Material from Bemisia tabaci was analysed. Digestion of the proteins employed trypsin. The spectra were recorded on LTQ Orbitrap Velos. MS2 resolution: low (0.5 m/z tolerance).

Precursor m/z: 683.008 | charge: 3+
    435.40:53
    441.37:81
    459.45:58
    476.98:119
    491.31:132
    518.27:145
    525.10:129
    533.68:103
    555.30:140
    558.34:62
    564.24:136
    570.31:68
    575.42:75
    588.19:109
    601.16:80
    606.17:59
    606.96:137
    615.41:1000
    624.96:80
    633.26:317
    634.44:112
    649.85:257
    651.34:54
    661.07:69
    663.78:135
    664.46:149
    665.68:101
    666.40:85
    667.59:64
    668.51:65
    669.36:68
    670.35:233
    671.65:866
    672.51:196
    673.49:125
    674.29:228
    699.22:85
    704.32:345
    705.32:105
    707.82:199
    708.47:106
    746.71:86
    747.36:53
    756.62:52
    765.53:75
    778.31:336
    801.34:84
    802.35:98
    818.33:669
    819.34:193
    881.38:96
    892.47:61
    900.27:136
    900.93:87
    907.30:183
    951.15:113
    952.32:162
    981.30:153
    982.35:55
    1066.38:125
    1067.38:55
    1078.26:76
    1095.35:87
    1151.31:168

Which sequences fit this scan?
KALLEDPNANYNADGNVTK - 99%

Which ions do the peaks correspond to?
441.37 = b8(2+), 476.98 = b9(2+), 491.31 = y9(2+), 518.27 = y5, 533.68 = b10(2+), 555.30 = b5, 615.41 = b11(2+), 633.26 = y6, 634.44 = y6 13C, 670.35 = b6, 704.32 = y7, 705.32 = y7 13C, 707.82 = b13(2+), 746.71 = y14(2+), 765.53 = b14(2+), 801.34 = y8-NH3, 818.33 = y8, 819.34 = y8 13C, 881.38 = b8, 951.15 = b18(2+) or y18-H2O(2+)

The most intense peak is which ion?
You are looking at b11(2+) at m/z 615.41, which corresponds to the first 11 residues (KALLEDPNANY), charge 2+.

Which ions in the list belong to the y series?
y5, y6, y7, y8, y9 and y14.